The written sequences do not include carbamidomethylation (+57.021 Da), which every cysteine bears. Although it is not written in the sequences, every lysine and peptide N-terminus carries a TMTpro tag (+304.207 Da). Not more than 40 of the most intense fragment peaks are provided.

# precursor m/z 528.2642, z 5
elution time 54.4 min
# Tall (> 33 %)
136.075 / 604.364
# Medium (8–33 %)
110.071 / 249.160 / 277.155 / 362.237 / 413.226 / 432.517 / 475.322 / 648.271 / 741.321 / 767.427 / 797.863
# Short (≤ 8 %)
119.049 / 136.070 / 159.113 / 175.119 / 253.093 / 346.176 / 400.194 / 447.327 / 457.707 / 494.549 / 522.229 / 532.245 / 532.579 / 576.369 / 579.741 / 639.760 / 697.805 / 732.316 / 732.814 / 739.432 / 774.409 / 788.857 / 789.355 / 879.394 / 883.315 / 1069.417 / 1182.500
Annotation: 175.119: y1 +R | 413.226: y3 +HT | 400.194: y6^2 +RDD | 457.707: y7^2 +D | 522.229: y8^2 +E | 579.741: y9^2 +D | 648.271: y10^2 +H | 432.517: y10^3 | 697.805: y11^2 +V | 741.321: y12^2 +S | 494.549: y12^3 | 797.863: y13^2 +L | 532.245: y13^3 | 879.394: y14^2 +Y | 362.237: b1 +G | 475.322: b2 +L | 604.364: b3 +E | 767.427: b4 +Y | 639.760: y10-NH3^2 | 732.316: y12-H2O^2 | 732.814: y12-NH3^2 | 788.857: y13-H2O^2 | 789.355: y13-NH3^2 | 447.327: a2 | 576.369: a3 | 739.432: a4 | 249.160: internal YL-CO | 253.093: internal HD | 277.155: internal YL | 110.071: imm(H) | 136.075: imm(Y) | 532.579: y13^3 M+1
Interpretation: GLEYLYLSVHDEDRDDHTR
How sure: 0.99
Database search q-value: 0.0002 | Species: Homo sapiens

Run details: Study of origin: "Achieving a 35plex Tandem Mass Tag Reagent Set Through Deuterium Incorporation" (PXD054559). Organism: Homo sapiens. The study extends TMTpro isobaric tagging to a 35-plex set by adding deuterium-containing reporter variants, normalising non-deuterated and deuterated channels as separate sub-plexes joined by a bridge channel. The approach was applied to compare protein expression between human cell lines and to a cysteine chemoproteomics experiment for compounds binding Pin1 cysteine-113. The sample: material: cells. Digestion protease: trypsin. The fragmentation method was HCD.